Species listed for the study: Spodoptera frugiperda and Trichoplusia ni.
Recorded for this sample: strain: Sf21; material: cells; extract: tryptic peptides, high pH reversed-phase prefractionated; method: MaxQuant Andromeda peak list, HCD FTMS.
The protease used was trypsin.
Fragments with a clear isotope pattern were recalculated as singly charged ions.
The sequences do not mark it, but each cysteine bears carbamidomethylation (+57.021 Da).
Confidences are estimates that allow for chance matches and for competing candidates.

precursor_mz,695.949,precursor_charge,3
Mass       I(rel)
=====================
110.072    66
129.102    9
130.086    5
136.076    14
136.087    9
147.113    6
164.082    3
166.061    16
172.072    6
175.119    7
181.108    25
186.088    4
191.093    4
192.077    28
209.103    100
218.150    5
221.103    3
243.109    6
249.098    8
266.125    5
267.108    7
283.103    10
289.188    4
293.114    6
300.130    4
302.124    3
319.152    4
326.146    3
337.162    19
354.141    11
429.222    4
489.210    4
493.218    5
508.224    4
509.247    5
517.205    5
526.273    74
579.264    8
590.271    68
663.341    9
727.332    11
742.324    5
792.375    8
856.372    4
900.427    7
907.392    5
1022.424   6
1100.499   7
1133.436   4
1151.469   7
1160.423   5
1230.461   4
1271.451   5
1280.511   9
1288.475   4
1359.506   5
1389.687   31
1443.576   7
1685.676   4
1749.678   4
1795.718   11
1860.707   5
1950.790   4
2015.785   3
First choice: AHQGNAYEEDDEHPGM(+15.99)NR
Match confidence: 99%
Modifications: oxidation on M16; Molecular formula: C83H120N28O34S; Monoisotopic mass: 2084.8242 Da; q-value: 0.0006; Order not shown by the fragments: A1-H2, G4-N5, E8-D11, G15-N17
Peaks accounted for:
b2: 209.103
y5-CH4SO: 526.273
y5: 590.271
imm. H: 110.072
a2: 181.108
b3: 337.162
imm. Y: 136.076
y6: 727.332
y11-CH4SO: 1280.511
y7-CH4SO: 792.375
b6: 579.264
int. EH-H2O: 249.098
y12-CH4SO: 1443.576
y1: 175.119
int. EH: 267.108
y10-CH4SO: 1151.469
int. GNA: 243.109
int. YE: 293.114
y9-CH4SO: 1022.424
int. GN: 172.072
b12: 1359.506
y4: 493.218
int. HQ: 266.125
y16-NH3: 1860.707
b7: 742.324
y15-CH4SO: 1685.676
y4-CH4SO: 429.222
y7: 856.372
int. QGN: 300.130
b3-H2O: 319.152
y17-CH4SO: 1950.790
b11: 1230.461
b2-H2O: 191.093
int. QG: 186.088
b5: 508.224
y15: 1749.678